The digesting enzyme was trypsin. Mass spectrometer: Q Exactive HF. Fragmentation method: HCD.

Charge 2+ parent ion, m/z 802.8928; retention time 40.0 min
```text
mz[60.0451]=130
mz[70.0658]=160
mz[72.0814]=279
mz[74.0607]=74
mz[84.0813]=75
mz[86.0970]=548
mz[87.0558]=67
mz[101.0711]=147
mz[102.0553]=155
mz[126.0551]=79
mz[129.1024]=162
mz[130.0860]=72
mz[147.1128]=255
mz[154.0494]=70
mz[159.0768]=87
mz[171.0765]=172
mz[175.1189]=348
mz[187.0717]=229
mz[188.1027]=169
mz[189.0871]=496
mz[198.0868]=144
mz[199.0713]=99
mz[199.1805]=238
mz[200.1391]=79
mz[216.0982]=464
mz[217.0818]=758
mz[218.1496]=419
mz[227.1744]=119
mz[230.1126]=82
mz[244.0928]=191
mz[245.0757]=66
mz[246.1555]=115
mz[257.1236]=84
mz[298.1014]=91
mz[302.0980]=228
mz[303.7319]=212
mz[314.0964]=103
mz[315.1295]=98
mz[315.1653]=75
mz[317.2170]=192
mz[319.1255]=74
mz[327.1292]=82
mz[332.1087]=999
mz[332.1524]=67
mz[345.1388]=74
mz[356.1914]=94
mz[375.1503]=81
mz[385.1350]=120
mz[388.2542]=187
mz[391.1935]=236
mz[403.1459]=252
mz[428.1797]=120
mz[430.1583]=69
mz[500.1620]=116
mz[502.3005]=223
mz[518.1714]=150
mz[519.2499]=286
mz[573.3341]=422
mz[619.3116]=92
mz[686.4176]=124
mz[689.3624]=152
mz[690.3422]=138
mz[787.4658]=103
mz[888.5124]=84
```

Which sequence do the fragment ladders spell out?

Precursor m/z 802.8928, charge 2+, neutral mass 1603.771 Da.

y series read C-terminus first; origin at water plus a proton (19.018):
y1 147.1128: +128.0950 = K
y2 218.1496: +71.0368 = A
y3 317.2170: +99.0674 = V
y4 388.2542: +71.0372 = A
y5 502.3005: +114.0463 = N
y6 573.3341: +71.0336 = A
y7 686.4176: +113.0835 = L/I
y8 787.4658: +101.0482 = T
y9 888.5124: +101.0466 = T
Last y ion to whole peptide (MH+): 716.27 = an unresolved gap

b series from the N-terminal end, starting value H+ (1.007):
b2 217.0818: +216.0745 = a gap that could be C + L/I, or D + T, or E + S
b3 332.1087: +115.0269 = D
b4 403.1459: +71.0372 = A
b5 518.1714: +115.0255 = D

From b 518.1714, y 888.5124 and the neutral mass: 199.10 = a gap that could be A + Q

From these steps alone: [216.0745 Da]DAD[199.10 Da]TTLANAVAK. Read L as L or I.

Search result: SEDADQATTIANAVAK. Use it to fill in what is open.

SE accounts for the 216.0745 gap (calc. 216.075).
QA accounts for the 199.10 gap (calc. 199.096).
Calculated mass 1603.769 Da; observed 1603.771 Da.

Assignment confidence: confident
Ions assigned: 147.1128 = y1 +K | 218.1496 = y2 +A | 317.2170 = y3 +V | 388.2542 = y4 +A | 502.3005 = y5 +N | 573.3341 = y6 +A | 686.4176 = y7 +I | 787.4658 = y8 +T | 888.5124 = y9 +T | 217.0818 = b2 +SE | 332.1087 = b3 +D | 403.1459 = b4 +A | 518.1714 = b5 +D | 129.1024 = y1-H2O | 130.0860 = y1-NH3 | 200.1391 = y2-H2O | 199.0713 = b2-H2O | 314.0964 = b3-H2O | 385.1350 = b4-H2O | 500.1620 = b5-H2O | 60.0451 = a1 | 189.0871 = a2 | 375.1503 = a4 | 159.0768 = int. DA-CO | 187.0717 = int. DA | 216.0982 = int. DQ-CO | 244.0928 = int. DQ | 245.0757 = int. ED | 257.1236 = int. ANA | 302.0980 = int. DAD | 315.1295 = int. ADQ | 356.1914 = int. ANAV | 430.1583 = int. DADQ | 72.0814 = imm. V | 74.0607 = imm. T | 84.0813 = imm. K-NH3 | 86.0970 = imm. L/I | 87.0558 = imm. N | 101.0711 = imm. Q | 102.0553 = imm. E